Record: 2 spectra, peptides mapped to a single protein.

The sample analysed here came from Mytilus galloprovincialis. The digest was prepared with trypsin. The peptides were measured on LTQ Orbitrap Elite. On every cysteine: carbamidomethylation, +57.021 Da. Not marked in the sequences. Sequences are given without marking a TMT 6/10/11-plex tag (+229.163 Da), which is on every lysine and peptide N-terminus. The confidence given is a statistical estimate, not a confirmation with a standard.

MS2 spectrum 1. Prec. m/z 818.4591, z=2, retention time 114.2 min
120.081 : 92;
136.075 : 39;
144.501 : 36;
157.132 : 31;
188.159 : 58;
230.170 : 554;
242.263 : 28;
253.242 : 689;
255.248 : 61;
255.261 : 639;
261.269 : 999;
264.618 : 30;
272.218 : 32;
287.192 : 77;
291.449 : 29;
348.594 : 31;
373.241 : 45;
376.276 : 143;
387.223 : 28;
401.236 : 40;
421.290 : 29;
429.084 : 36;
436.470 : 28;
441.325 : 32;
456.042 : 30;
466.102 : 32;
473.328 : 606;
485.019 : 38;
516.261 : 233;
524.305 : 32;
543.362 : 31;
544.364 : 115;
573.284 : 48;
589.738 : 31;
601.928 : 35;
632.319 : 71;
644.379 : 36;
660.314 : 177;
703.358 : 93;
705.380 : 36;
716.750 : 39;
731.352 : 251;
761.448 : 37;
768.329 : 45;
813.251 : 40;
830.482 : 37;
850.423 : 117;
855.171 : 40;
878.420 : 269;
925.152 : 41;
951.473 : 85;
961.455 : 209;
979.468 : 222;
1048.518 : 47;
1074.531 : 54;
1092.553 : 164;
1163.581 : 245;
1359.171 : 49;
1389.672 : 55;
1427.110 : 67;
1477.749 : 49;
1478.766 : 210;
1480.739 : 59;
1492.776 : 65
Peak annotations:
| m/z | ion |
|---|---|
| 376.276 | y1 +K |
| 473.328 | y2 +P |
| 544.364 | y3 +A |
| 287.192 | b1 +G |
| 401.236 | b2 +N |
| 516.261 | b3 +D |
| 573.284 | b4 +G |
| 660.314 | b5 +S |
| 731.352 | b6 +A |
| 878.420 | b7 +F |
| 979.468 | b8 +T |
| 1092.553 | b9 +L |
| 1163.581 | b10 +A |
| 961.455 | b8-H2O |
| 1074.531 | b9-H2O |
| 373.241 | a2 |
| 632.319 | a5 |
| 703.358 | a6 |
| 850.423 | a7 |
| 951.473 | a8 |
| 120.081 | immonium F |
| 230.170 | tag ion |
Candidate sequences:
1) GNDGSAFTLAPK | 0.99

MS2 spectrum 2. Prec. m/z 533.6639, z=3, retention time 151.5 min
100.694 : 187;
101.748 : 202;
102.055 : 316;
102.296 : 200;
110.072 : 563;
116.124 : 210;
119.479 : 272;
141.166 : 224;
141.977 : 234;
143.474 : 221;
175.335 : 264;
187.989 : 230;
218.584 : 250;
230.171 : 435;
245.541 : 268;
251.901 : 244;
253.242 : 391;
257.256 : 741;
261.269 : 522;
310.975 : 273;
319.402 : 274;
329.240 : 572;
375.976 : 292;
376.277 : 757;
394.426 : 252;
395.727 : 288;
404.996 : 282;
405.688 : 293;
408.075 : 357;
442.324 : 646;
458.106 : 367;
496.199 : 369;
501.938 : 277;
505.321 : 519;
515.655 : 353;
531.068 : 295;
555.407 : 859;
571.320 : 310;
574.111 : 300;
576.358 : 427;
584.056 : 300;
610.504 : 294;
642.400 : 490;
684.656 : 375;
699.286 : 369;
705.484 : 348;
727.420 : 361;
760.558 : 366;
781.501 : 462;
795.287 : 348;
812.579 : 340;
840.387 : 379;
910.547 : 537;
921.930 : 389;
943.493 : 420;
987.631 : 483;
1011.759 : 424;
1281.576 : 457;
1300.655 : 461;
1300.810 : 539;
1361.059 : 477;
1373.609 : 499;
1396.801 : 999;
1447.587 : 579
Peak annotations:
| m/z | ion |
|---|---|
| 376.277 | y1 +K |
| 505.321 | y2 +E |
| 576.358 | y3 +A |
| 329.240 | b1 +V |
| 442.324 | b2 +L |
| 555.407 | b3 +L |
| 781.501 | b5 +PE |
| 910.547 | b6 +E |
| 102.055 | immonium E |
| 230.171 | tag ion |
Candidate sequences:
1) VLLPEEIAEK | 0.99

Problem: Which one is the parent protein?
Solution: FHA domain-containing protein (MGAL_10B009428, A0A8B6FS94).

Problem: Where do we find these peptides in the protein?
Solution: GNDGSAFTLAPK (7-18), VLLPEEIAEK (341-350).

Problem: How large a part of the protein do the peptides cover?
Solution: 22 of 1391 amino acid residues (2%).